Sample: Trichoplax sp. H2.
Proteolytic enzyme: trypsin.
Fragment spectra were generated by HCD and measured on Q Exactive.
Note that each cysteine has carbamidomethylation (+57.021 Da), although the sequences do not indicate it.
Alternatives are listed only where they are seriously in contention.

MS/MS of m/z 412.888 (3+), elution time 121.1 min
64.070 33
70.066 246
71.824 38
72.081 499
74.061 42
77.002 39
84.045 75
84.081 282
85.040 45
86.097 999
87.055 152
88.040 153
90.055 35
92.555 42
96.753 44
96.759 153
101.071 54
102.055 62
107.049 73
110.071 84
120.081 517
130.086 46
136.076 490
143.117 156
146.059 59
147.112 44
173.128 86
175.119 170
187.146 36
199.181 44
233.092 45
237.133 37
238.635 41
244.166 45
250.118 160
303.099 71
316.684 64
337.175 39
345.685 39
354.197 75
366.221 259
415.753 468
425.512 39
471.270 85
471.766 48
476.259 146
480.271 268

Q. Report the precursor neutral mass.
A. The calculation (m/z − 1.00728) × 3 returns 1235.642 Da.

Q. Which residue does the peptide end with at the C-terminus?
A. Arginine (R)

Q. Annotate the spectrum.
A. 70.066 (imm P) | 72.081 (imm V) | 84.045 (imm E-H2O) | 87.055 (a1) | 102.055 (imm E) | 120.081 (imm F) | 136.076 (imm Y) | 175.119 (y1) | 238.635 (y4^2) | 250.118 (a2) | 316.684 (y5^2) | 366.221 (y6^2) | 415.753 (y7^2) | 471.270 (y8-H2O^2) | 471.766 (y8-NH3^2) | 476.259 (y4) | 480.271 (y8^2)

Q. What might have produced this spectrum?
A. NYEVVRPFGR
How sure: 99%

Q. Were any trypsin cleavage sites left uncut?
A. The peptide contains none.

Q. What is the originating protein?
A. Enoyl reductase (ER) domain-containing protein (TRIADDRAFT_38130, B3S5J1, Trichoplax adhaerens), residues 230 to 239.